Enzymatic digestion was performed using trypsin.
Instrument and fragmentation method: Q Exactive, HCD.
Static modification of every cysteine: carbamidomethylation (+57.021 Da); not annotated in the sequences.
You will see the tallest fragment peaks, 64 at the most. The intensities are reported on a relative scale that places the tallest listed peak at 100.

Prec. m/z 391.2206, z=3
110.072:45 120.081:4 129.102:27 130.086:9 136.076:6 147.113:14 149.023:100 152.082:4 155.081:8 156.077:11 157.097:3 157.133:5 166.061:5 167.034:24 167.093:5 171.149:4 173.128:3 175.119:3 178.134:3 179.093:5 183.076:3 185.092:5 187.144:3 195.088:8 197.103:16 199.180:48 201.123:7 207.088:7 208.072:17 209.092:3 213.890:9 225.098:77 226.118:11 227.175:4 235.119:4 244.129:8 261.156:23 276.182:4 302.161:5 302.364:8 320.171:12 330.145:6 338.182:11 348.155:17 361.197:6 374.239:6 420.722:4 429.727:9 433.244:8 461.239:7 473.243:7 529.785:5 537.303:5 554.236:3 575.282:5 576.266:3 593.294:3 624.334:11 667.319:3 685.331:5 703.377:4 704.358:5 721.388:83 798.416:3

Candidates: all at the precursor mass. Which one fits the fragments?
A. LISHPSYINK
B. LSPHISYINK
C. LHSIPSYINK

It is A, LISHPSYINK.

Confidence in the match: 99%
Labelled peaks: 110.072 [immonium H], 129.102 [y1-H2O], 130.086 [y1-NH3], 136.076 [immonium Y], 147.113 [y1], 199.180 [a2], 227.175 [b2], 244.129 [y2-NH3], 261.156 [y2], 320.171 [int ISH-H2O], 330.145 [int PSY-H2O], 338.182 [int ISH], 348.155 [int PSY], 361.197 [y6^2], 374.239 [y3], 420.722 [y7-H2O^2], 429.727 [y7^2], 461.239 [int PSYI], 473.243 [y8^2], 529.785 [y9^2], 537.303 [y4], 575.282 [int PSYIN], 624.334 [y5], 703.377 [y6-H2O], 704.358 [y6-NH3], 721.388 [y6], 798.416 [b7]